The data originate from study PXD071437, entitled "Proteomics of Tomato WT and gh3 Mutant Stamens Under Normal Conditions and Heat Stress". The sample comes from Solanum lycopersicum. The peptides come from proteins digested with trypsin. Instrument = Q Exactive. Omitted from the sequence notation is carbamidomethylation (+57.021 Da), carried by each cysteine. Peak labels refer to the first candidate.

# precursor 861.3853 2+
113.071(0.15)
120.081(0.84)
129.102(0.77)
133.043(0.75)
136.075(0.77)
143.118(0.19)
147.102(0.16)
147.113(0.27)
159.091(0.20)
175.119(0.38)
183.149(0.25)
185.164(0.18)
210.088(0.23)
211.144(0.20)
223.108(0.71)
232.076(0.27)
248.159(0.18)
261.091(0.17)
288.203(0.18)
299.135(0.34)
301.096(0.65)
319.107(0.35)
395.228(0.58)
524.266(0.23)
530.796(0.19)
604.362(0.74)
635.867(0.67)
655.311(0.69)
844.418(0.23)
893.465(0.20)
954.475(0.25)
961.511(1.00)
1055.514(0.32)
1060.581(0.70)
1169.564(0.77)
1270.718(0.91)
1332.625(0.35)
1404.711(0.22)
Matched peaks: {"147.113": "y1", "248.159": "y2", "395.228": "y3", "524.266": "y4", "655.311": "y5", "954.475": "y7", "1055.514": "y8", "1169.564": "y9", "1332.625": "y10", "319.107": "b3", "129.102": "y1-H2O", "301.096": "b3-H2O", "120.081": "Imm-F", "133.043": "Imm-C(cam)", "136.075": "Imm-Y", "159.091": "Imm-W"}
Proposed peptide: ASCAYNTWIMEFTK
ID confidence: almost certain
Next best: -
Modified residues: only the fixed ones
Precursor error: -1.7 ppm
Share of listed intensity explained: 49%
Cleavages seen: 10 of 13
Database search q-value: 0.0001
Species: Solanum lycopersicum
Measured neutral mass: 1720.756 Da
Order not shown by the fragments: A1-C3, W8-I9